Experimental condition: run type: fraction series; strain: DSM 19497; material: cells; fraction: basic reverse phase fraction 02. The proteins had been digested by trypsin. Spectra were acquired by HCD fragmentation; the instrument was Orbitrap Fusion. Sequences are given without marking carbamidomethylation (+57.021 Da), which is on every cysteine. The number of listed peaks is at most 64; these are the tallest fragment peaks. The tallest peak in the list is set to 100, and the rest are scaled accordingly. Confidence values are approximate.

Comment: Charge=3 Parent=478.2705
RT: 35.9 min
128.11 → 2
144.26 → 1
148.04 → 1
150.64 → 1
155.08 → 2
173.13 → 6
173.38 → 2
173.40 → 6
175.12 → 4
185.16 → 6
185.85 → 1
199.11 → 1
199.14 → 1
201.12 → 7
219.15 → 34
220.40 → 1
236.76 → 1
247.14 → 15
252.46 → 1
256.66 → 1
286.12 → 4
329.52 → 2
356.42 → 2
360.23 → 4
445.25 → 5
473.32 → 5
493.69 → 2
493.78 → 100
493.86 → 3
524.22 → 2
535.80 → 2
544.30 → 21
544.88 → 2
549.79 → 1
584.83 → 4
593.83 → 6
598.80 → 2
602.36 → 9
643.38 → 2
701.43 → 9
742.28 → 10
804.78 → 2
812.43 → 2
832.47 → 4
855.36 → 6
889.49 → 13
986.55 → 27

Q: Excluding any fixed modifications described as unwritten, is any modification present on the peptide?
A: No, nothing to report.

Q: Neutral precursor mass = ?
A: From (m/z − 1.00728) × 3 we get 1431.790 Da.

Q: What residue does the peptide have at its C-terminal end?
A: Arginine, written R.

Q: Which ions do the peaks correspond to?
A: 175.12 is y1, 360.23 is y3, 473.32 is y4, 602.36 is y5, 701.43 is y6, 832.47 is y7, 889.49 is y8, 445.25 is y8++, 986.55 is y9, 493.78 is y9++, 544.30 is y10++, 593.83 is y11++, 643.38 is y12++, 247.14 is b2, 584.83 is y11-H2O++, 219.15 is a2, 155.08 is internal PG, 173.13 is internal VT-CO, 199.11 is internal TP, 199.14 is internal VV, 201.12 is internal VT, 286.12 is internal PGM

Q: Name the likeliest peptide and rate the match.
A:
* FVVTPGMVELGKR (high, 99%)

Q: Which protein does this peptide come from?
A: UDP-N-acetylmuramoyl-tripeptide--D-alanyl-D-alanine ligase (murF, A0A0D8FU40), residues 434 to 446.

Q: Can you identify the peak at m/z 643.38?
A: m/z 643.38 corresponds to y12++, i.e. the last 12 residues (VVTPGMVELGKR), charge 2+.

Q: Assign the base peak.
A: What appears at m/z 493.78 is y9++, namely the last 9 residues (PGMVELGKR), charge 2+.

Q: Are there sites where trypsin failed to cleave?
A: The chain stayed uncut after K12, which makes 1.